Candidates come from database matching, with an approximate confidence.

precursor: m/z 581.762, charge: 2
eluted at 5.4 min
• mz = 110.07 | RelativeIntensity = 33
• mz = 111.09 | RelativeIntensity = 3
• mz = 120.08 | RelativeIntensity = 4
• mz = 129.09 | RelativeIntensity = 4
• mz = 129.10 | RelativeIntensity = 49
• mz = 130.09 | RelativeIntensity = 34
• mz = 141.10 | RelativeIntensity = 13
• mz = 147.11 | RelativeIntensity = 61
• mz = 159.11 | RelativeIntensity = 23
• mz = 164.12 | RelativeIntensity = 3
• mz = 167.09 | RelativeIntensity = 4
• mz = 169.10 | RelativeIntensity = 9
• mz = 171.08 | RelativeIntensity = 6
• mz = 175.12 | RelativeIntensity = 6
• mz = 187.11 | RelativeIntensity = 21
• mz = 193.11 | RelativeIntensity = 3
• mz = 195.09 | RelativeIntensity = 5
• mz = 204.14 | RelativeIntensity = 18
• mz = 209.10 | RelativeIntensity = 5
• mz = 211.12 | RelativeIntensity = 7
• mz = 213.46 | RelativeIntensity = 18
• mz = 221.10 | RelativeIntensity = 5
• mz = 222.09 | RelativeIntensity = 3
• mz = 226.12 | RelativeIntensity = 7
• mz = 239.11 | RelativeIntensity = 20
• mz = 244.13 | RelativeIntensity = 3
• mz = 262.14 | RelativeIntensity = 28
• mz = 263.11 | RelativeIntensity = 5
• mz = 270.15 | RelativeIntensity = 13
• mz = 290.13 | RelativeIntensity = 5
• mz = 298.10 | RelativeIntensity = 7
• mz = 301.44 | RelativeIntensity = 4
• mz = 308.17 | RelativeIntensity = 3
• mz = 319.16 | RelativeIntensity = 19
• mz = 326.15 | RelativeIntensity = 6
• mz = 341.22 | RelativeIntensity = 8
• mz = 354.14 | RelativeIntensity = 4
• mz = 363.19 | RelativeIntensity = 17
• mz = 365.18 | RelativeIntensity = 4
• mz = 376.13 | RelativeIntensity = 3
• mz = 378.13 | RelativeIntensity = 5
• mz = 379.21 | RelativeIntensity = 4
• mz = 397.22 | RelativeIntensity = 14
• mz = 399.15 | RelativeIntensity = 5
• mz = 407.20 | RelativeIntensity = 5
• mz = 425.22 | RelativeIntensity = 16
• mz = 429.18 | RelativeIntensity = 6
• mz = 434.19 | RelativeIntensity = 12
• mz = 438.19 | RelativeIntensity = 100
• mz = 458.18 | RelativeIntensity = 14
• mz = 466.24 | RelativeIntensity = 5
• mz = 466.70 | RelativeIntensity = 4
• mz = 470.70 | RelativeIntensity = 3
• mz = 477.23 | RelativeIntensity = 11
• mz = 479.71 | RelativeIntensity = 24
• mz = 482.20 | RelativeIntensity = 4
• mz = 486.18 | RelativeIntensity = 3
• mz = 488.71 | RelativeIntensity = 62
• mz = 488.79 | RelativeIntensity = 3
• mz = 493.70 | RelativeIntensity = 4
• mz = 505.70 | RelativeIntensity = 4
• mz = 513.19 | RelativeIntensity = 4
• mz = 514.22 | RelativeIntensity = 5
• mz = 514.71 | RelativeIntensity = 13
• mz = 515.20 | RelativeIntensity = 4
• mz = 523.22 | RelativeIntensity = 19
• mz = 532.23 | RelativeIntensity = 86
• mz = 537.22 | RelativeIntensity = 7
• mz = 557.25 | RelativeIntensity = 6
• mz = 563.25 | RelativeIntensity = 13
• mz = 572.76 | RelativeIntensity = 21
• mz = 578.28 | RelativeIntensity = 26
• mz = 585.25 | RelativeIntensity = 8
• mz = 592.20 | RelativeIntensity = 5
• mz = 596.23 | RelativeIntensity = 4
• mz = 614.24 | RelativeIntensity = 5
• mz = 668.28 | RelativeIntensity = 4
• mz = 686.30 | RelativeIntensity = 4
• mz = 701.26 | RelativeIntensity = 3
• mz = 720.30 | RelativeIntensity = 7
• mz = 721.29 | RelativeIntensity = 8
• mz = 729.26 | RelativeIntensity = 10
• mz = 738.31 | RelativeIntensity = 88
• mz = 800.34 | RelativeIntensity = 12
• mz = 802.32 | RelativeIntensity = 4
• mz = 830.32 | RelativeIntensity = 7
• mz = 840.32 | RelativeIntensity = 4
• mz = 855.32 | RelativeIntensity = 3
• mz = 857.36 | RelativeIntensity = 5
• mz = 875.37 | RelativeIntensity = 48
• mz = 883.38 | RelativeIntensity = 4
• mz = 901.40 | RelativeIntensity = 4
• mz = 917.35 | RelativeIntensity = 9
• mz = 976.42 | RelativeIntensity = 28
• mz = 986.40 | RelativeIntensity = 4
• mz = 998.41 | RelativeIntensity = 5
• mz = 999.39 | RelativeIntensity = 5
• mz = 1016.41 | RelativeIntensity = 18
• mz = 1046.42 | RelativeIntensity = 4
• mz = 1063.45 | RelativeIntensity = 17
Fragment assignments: 147.11 -> y1, 262.14 -> y2, 363.19 -> y3, 477.23 -> y4, 578.28 -> y5, 738.31 -> y6, 875.37 -> y7, 438.19 -> y7++, 976.42 -> y8, 488.71 -> y8++, 1063.45 -> y9, 532.23 -> y9++, 187.11 -> b2, 425.22 -> b4, 585.25 -> b5, 686.30 -> b6, 800.34 -> b7, 1016.41 -> b9, 129.10 -> y1-H2O, 130.09 -> y1-NH3, 244.13 -> y2-H2O, 720.30 -> y6-H2O, 721.29 -> y6-NH3, 857.36 -> y7-H2O, 429.18 -> y7-H2O++, 479.71 -> y8-H2O++, 1046.42 -> y9-NH3, 523.22 -> y9-H2O++, 169.10 -> b2-H2O, 270.15 -> b3-H2O, 407.20 -> b4-H2O, 668.28 -> b6-H2O, 883.38 -> b8-H2O, 998.41 -> b9-H2O, 999.39 -> b9-NH3, 159.11 -> a2, 397.22 -> a4, 557.25 -> a5, 572.76 -> precursor-H2O++, 211.12 -> internal TH-CO, 221.10 -> internal TH-H2O, 239.11 -> internal TH, 298.10 -> internal HC[Carbamidomethyl], 326.15 -> internal STH, 376.13 -> internal C[Carbamidomethyl]TN, 399.15 -> internal THC[Carbamidomethyl], 486.18 -> internal STHC[Carbamidomethyl], 513.19 -> internal HC[Carbamidomethyl]TN, 110.07 -> imm(H)
What it could be:
1) VSTHC[Carbamidomethyl]TNTDK | 99%
Elemental formula: C45H75N15O19S; Intensity explained: 76%; Cleavages seen: 9 of 9; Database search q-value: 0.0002; Source protein: Tumor necrosis factor receptor superfamily member 6 (fas, A0ACD6B665); Taxon: Danio rerio; Neutral mass: 1161.509 Da; Order taken from the database: none

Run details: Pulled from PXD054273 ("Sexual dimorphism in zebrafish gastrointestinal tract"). The sample was taken from Danio rerio. Sample details: material: gastrointestinal tract. Cleavage enzyme: trypsin. Precursors were fragmented using HCD; instrument: Q Exactive HF.